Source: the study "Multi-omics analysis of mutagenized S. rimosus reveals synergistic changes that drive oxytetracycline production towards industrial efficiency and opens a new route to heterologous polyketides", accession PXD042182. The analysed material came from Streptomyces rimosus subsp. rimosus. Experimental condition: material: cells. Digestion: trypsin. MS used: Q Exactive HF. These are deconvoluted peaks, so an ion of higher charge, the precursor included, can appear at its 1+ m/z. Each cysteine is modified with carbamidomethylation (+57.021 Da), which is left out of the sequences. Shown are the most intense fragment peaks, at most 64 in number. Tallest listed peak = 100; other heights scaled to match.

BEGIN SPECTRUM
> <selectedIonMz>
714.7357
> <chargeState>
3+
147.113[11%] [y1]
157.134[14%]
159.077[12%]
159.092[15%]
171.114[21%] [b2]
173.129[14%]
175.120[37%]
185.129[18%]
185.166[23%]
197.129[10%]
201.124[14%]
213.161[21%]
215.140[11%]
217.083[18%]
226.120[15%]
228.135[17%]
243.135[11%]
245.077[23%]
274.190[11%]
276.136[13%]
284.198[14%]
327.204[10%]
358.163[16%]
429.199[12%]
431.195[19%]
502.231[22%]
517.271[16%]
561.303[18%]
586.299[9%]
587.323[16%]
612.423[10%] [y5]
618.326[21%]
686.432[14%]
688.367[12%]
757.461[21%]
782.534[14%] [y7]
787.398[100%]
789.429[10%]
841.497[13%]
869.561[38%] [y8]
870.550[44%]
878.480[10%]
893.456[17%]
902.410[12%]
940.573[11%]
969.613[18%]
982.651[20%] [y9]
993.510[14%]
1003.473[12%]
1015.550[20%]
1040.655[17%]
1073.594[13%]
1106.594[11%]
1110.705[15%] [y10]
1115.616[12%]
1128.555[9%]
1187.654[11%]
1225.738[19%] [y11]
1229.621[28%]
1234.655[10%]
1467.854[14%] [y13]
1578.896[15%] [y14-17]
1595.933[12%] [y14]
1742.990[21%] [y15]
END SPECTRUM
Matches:
#1 LGTGAFQELDQLSAVRPLVK [99%]
Precursor error: +0.4 ppm | Intensity explained: 19% | Backbone bonds with an ion: 11 of 19 | From protein: Acetolactate synthase isozyme 1 large subunit (ilvB3, A0ABY3Z261) | Organism: Streptomyces rimosus | Precursor neutral mass: 2141.185 Da | Residues the ladder does not order: L1-G2, T3-A5, E8-L9, A14-V15, R16-V19